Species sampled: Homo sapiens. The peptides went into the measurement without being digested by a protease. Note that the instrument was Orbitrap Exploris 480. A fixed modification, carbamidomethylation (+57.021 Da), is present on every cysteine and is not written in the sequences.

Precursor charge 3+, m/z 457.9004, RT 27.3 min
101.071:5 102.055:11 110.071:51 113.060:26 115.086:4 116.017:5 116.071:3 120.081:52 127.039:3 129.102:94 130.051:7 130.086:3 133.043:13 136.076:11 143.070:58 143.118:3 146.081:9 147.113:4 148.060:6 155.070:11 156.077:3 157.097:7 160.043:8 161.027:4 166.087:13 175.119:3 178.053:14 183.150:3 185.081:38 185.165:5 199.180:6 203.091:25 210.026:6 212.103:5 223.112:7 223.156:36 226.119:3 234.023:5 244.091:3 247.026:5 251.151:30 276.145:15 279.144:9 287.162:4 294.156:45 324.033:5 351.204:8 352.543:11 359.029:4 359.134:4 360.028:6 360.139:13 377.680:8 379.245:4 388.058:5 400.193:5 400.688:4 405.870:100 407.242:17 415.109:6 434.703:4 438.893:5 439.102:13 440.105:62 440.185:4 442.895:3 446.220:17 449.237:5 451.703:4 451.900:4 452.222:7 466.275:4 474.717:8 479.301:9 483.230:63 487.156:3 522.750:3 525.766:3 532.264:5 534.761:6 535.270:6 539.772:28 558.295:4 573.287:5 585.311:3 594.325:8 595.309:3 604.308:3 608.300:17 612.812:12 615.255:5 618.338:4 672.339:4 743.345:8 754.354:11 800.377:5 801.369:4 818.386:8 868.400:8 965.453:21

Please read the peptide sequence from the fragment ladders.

At charge 3+, a precursor m/z of 457.9004 gives a neutral mass of 1370.679 Da.

We read the y series from the C-terminus, starting from water plus a proton (19.018):
y1 166.087: +147.069 = F
y3 351.204: +185.117 = maybe G + K; order not shown
y4 479.301: +128.097 = K
y5 594.325: +115.024 = D
y6 754.354: +160.029 = C(+57.02)
y7 868.400: +114.046 = N
y8 965.453: +97.053 = P
Last y -> MH+ (whole peptide): 406.23 = a gap, not read here

b series from the N-terminal end, starting value H+ (1.007):
b ion 157.097: +156.090 = maybe R, or G + V; order not shown
b ion 294.156: +137.059 = H
b ion 407.242: +113.086 = L/I
b ion 618.338: +211.096 = maybe N + P; order not shown

These steps get as far as [gap 156.090]HLPNCDK[gap 185.117]F, leaving the gaps open. Mass does not tell L from I, so L stands for either.

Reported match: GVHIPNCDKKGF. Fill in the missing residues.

GV weighs 156.090, for the gap of 156.090.
KG weighs 185.116, for the gap of 185.117.
Its calculated mass is 1370.677 Da, and the precursor gives 1370.679.

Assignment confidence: near certain
Fragment ions:
110.07 → imm H
120.08 → imm F
129.10 → a2
133.04 → imm C(cam)
157.10 → b2
166.09 → y1
276.15 → b3-H2O
294.16 → b3
351.20 → y3
377.68 → y6++
379.25 → a4
405.87 → y10+++
407.24 → b4
434.70 → y7++
438.89 → y11+++
451.90 → precursor-H2O+++
452.22 → precursor-NH3+++
474.72 → y8-NH3++
479.30 → y4
483.23 → y8++
539.77 → y9++
594.33 → y5
608.30 → y10++
615.26 → internal PNCDK
618.34 → b6
754.35 → y6
868.40 → y7
965.45 → y8